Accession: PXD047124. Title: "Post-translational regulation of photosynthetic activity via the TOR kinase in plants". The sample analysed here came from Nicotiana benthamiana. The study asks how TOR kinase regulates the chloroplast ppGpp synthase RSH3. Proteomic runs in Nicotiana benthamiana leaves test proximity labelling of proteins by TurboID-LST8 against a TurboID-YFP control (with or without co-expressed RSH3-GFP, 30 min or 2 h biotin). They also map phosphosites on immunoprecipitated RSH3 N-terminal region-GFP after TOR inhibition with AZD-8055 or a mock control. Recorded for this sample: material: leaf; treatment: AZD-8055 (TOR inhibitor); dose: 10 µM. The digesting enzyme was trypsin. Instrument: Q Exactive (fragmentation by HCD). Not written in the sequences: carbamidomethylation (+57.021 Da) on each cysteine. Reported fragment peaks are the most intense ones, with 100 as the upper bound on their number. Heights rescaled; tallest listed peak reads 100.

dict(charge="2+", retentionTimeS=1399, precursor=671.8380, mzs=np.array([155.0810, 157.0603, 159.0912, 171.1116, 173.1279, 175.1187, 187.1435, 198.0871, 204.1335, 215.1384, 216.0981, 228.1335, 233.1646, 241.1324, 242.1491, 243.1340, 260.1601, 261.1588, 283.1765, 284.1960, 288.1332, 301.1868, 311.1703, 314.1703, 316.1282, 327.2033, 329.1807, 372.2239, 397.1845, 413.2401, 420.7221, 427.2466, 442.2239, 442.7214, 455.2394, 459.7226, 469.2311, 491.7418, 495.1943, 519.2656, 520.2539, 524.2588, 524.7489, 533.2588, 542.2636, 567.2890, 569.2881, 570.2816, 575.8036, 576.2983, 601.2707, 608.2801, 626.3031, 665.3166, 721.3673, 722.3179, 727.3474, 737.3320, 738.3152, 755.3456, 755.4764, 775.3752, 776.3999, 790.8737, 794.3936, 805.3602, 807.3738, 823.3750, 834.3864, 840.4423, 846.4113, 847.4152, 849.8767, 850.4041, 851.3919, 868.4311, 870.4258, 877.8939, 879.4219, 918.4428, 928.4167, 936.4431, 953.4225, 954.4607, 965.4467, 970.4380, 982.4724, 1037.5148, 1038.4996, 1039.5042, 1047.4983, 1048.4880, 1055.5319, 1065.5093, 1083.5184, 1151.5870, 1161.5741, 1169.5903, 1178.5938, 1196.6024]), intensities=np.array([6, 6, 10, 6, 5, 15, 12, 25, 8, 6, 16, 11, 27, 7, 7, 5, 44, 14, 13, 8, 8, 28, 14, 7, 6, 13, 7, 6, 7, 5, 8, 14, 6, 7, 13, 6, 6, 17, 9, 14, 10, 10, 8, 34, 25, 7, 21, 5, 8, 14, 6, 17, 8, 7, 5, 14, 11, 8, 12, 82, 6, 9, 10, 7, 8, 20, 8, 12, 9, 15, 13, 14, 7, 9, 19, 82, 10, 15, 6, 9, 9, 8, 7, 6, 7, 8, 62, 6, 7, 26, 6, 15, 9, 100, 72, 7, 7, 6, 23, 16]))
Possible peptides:
1. FLGHNGEINTIQ, confident, 99%
PTMs: none
Monoisotopic mass: 1341.6677 Da
Explained intensity: 55%
Backbone bonds with an ion: 8 of 11
Peptide ends: one end was not made by the enzyme
Stretches of unproven order: F1-L2, G3-H4, N5-G6
Ion assignments: 171.11 (internal LG), 187.14 (internal TI-CO), 198.09 (internal NT-H2O), 215.14 (internal TI), 216.10 (internal NT), 228.13 (internal IN), 233.16 (a2), 242.15 (y2-H2O), 243.13 (y2-NH3), 260.16 (y2), 261.16 (b2), 311.17 (internal INT-H2O), 329.18 (internal INT), 427.25 (a4), 455.24 (b4), 491.74 (b9 2+), 533.26 (b10-H2O 2+), 542.26 (b10 2+), 626.30 (b6), 727.35 (a7), 737.33 (b7-H2O), 738.32 (b7-NH3), 755.35 (b7), 868.43 (b8), 870.43 (y8-H2O), 965.45 (b9-NH3), 982.47 (b9), 1055.53 (a10), 1065.51 (b10-H2O), 1083.52 (b10), 1178.59 (b11-H2O), 1196.60 (b11)